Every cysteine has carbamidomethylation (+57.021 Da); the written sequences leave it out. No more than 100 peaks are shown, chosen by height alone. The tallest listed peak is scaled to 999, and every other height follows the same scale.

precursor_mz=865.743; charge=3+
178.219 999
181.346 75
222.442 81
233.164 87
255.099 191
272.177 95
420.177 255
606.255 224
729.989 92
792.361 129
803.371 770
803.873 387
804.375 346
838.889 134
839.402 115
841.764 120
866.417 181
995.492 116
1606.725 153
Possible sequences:
- (+42.01)-TEFWLISAPGEK(+114.04)TCQQTWEK (very low, 35%)
- (+42.01)-TEFWLISAPGEKTCQQTWEK(+114.04) (very low, 25%)
The doubt is over which residue is modified.
Measured neutral mass: 2594.207 Da
Matched peaks (first sequence): 255.10 [b2-H2O]; 420.18 [b3]; 606.26 [b4]; 803.37 [y12^2]; 803.87 [y12^2 iso1]; 804.38 [y12^2 iso2]; 838.89 [y13^2]; 995.49 [y16^2]

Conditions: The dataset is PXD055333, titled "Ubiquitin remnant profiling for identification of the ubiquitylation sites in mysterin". Species sampled: Homo sapiens. The study maps ubiquitylation sites in the ubiquitin ligase mysterin by ubiquitin remnant (K-ε-GG) profiling. HEK293T cells transiently expressed FLAG-tagged wild-type mysterin or its RING finger, RZ finger, ATPase, or combined mutants, or an empty mock control, each in duplicate. Sample conditions: strain: HEK293T; material: cells; genotype: mysterin RING finger mutant (H4014N) overexpression; extract: K-ε-GG ubiquitin remnant peptide enrichment. Digested with trypsin. Which instrument and fragmentation? Orbitrap Fusion Lumos and HCD.